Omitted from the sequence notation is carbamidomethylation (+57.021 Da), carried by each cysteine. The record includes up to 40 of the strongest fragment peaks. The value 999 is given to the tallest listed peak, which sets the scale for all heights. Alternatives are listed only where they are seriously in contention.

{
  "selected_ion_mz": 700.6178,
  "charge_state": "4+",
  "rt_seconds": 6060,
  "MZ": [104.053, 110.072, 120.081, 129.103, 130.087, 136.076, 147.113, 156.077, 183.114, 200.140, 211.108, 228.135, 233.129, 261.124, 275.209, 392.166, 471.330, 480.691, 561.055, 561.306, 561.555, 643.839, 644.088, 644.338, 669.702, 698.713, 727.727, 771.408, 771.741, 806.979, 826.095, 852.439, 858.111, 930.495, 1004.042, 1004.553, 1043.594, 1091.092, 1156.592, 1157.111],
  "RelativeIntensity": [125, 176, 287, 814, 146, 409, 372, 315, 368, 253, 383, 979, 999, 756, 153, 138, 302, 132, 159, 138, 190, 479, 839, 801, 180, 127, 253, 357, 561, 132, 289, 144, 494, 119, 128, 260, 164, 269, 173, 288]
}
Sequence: INPYMSSPCHIELTLSEKEVPVKK
Confidence in the match: 0.90
Lower-ranked matches: nothing close
Mods: only the fixed ones; Calculated mass: 2798.4347 Da; Precursor mass error: +2.6 ppm; Backbone bonds with an ion: 10 of 23; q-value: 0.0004; Source protein: Uncharacterized protein (AXG93_2018s1220, A0A176WFA4); Protein positions: 137-160; Species: Marchantia polymorpha
Fragment ions: PY-CO internal = 233.129, b2 = 228.135, y22 4+ iso1 = 644.088, y1-H2O = 129.103, y22 4+ iso2 = 644.338, PY internal = 261.124, y20 3+ iso1 = 771.741, y22 3+ = 858.111, y22 4+ = 643.839, imm. Y = 136.076, b2-NH3 = 211.108, y1 = 147.113, y20 3+ = 771.408, y4 = 471.330, y19 2+ = 1091.092, y17 2+ iso1 = 1004.553, a2 = 200.140, y19 3+ = 727.727, y17 3+ = 669.702, imm. H = 110.072, y20 2+ = 1156.592, y9 = 1043.594, y2 = 275.209, y1-NH3 = 130.087, PYM internal = 392.166, y14 2+ = 806.979, y17 2+ = 1004.042, y18 3+ = 698.713, imm. M = 104.053

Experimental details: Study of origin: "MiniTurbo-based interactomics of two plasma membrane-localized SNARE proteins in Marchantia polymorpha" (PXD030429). In terms of species, the sample is from Marchantia polymorpha. Protein cleavage by trypsin. Measured on Q Exactive (HCD).